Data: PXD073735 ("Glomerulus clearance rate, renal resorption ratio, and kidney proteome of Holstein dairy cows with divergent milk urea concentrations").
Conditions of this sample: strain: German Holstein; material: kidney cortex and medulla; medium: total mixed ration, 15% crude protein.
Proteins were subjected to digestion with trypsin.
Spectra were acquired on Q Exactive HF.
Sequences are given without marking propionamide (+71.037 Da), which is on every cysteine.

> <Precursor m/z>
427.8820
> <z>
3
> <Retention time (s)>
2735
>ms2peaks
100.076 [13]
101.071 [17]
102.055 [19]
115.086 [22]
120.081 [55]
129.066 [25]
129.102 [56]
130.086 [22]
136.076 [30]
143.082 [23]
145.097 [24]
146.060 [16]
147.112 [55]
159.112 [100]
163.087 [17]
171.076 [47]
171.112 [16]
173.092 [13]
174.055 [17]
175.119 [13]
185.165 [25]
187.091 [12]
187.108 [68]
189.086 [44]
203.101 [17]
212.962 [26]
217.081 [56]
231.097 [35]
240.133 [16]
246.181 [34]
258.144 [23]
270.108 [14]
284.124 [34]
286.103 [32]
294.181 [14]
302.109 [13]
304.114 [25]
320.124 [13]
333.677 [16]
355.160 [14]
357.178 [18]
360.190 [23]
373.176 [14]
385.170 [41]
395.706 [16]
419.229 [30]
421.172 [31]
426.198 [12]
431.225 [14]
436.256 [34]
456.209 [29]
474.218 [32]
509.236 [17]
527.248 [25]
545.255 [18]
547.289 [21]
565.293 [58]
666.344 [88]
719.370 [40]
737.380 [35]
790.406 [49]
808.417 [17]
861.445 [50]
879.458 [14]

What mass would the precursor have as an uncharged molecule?
M = (m/z − 1.00728) × 3 = 1280.624 Da.

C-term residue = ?
Lysine (K).

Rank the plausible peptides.
TDSVAAATEW(+3.99)VK - very likely

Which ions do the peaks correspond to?
* 159.112 = int(SV-CO)
* 666.344 = y5
* 187.108 = int(SV)
* 565.293 = y4
* 129.102 = y1-H2O
* 217.081 = b2
* 147.112 = y1
* 861.445 = y8-H2O
* 790.406 = y7-H2O
* 189.086 = a2
* 385.170 = b4-H2O
* 719.370 = y6-H2O
* 737.380 = y6
* 231.097 = int(TE)
* 436.256 = y3
* 246.181 = y2
* 474.218 = b5
* 286.103 = b3-H2O
* 421.172 = int(TEW(+3.99))
* 419.229 = y3-NH3
* 456.209 = b5-H2O
* 304.114 = b3
* 527.248 = b6-H2O
* 145.097 = int(AT-CO)
* 360.190 = y6-H2O++
* 258.144 = int(SVA)
* 143.082 = int(AA)
* 130.086 = y1-NH3
* 115.086 = int(AA-CO)
* 547.289 = y4-H2O
* 102.055 = imm(E)
* 545.255 = b6
* 203.101 = int(TE-CO)
* 808.417 = y7
* 333.677 = y5++
* 171.112 = int(VA)
* 240.133 = int(SVA-H2O)
* 395.706 = y7-H2O++
* 879.458 = y8
* 431.225 = y8-H2O++
* 173.092 = int(AT)
* 320.124 = int(EW(+3.99))

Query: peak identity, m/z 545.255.
m/z 545.255 is identified as b6, representing the first 6 residues (TDSVAA), charge 1+.

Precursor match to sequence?
Theoretical m/z 427.8822; mass error -0.5 ppm.